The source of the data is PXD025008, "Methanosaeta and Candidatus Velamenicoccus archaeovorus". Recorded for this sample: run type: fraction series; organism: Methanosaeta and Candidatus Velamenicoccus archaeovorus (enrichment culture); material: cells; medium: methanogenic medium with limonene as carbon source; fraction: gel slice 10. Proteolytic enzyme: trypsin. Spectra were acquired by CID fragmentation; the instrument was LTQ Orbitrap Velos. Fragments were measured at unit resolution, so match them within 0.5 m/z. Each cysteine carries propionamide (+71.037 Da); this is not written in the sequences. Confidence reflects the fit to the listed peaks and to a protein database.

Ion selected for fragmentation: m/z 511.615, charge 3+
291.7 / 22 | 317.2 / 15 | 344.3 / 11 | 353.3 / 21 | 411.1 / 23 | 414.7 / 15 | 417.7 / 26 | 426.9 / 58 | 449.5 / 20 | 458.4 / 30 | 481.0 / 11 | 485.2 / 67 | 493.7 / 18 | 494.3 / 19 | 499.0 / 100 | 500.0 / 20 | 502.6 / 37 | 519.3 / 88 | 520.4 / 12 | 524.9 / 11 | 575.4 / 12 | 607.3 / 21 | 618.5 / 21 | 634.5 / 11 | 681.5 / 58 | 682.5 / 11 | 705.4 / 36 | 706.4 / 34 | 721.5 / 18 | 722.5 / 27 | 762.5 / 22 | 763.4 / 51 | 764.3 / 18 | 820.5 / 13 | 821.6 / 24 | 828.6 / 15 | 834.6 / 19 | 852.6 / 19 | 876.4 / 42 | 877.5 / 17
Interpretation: KENIPVFSVGDTVK (probable)
Chemical formula: C69H113N17O22 | Calculated monoisotopic mass: 1531.8246 Da | Intensity explained: 55% | Bond coverage: 6 of 13 | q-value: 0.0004 | Precursor neutral mass: 1531.823 Da | Order not fixed by the main ion series: K1-I4, G10-K14
Annotated peaks: b9-H2O++ at 499.0; y5+ at 519.3; b4+ at 485.2; b6+ at 681.5; y8++ at 426.9; y7+ at 705.4; b8++ at 458.4; b5++ at 291.7; y6+ at 618.5; y7++ at 353.3; b8-H2O++ at 449.5; y8+ at 852.6; b7++ at 414.7; b7+ at 828.6; y5+ isotope at 520.4; y10++ at 524.9; b6+ isotope at 682.5; a3+ or y7-H2O++ at 344.3